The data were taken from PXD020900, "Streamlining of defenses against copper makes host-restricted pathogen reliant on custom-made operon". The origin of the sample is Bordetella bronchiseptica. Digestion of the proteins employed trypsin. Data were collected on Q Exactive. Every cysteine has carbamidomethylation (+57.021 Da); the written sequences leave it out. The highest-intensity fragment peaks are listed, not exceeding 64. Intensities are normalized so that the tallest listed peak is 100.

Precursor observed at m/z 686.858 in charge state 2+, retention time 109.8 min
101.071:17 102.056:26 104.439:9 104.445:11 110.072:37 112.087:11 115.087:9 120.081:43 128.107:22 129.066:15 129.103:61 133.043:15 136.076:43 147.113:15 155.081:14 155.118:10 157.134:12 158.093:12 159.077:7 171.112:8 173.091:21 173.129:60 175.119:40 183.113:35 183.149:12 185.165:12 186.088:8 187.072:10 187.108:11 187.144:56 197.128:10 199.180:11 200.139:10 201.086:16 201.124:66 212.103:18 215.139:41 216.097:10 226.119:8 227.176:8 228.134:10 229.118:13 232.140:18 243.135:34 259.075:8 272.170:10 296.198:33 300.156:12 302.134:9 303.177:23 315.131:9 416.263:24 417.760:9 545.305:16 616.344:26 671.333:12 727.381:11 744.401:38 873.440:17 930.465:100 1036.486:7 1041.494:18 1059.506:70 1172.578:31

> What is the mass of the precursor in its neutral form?
1371.701 Da, where the mass equals 2 times (m/z − 1.00728).

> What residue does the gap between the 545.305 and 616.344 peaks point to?
The step is 71.039; alanine (A) has residue mass 71.037 and matches it.

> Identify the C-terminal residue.
R = arginine.

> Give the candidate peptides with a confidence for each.
VTIEGEQAELAGR - almost certain, 99%

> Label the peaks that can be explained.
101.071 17 imm(Q)
102.056 26 imm(E)
104.439 9 ?
104.445 11 ?
110.072 37 ?
112.087 11 imm(R-NH3)
115.087 9 ?
120.081 43 ?
128.107 22 ?
129.066 15 int(AG)
129.103 61 ?
133.043 15 ?
136.076 43 ?
147.113 15 ?
155.081 14 ?
155.118 10 ?
157.134 12 ?
158.093 12 y1-NH3
159.077 7 int(EG-CO)
171.112 8 ?
173.091 21 int(AE-CO)
173.129 60 a2
175.119 40 y1
183.113 35 b2-H2O
183.149 12 ?
185.165 12 ?
186.088 8 ?
187.072 10 int(EG)
187.108 11 ?
187.144 56 int(TI-CO)
197.128 10 int(TI-H2O)
199.180 11 ?
200.139 10 ?
201.086 16 int(AE)
201.124 66 b2
212.103 18 ?
215.139 41 int(TI)
216.097 10 ?
226.119 8 ?
227.176 8 ?
228.134 10 ?
229.118 13 ?
232.140 18 y2
243.135 34 int(IE)
259.075 8 ?
272.170 10 ?
296.198 33 b3-H2O
300.156 12 int(IEG)
302.134 9 ?
303.177 23 y3
315.131 9 int(GEQ)
416.263 24 y4
417.760 9 ?
545.305 16 y5
616.344 26 y6
671.333 12 ?
727.381 11 y7-NH3
744.401 38 y7
873.440 17 y8
930.465 100 y9
1036.486 7 ?
1041.494 18 y10-H2O
1059.506 70 y10
1172.578 31 ?